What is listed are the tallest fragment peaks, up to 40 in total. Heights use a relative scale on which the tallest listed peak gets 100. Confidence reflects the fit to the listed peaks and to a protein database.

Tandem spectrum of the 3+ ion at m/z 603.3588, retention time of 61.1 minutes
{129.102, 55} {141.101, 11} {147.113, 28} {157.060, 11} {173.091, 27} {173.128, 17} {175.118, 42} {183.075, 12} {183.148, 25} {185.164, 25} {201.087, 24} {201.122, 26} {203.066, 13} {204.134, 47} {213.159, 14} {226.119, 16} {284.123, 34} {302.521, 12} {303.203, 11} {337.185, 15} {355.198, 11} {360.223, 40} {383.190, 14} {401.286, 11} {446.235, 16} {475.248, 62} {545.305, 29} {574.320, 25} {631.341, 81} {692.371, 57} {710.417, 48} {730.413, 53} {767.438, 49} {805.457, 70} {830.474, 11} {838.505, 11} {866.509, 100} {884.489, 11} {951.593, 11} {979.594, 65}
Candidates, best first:
#1 LTERPAVVLVVGVN[Deamidated]GVGK (0.99)
PTMs: deamidation on N14 | Error: -1.2 ppm | Share of listed intensity explained: 54% | Bond coverage: 11 of 17 | Observed mass: 1807.055 Da | Order taken from the database: L1-V7
Marked peaks: 129.102 is y1-H2O; 147.113 is y1; 185.164 is internal VL-CO; 204.134 is y2; 213.159 is internal VL; 303.203 is y3; 360.223 is y4; 475.248 is y5; 574.320 is y6; 631.341 is y7; 730.413 is y8; 767.438 is b7; 866.509 is b8; 951.593 is a9; 979.594 is b9

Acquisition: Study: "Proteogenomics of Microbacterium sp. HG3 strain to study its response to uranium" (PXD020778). Sample organism: Microbacterium sp. The sample: strain: HG3. Proteolytic enzyme: trypsin. The experiment used Q Exactive HF as its mass spectrometer.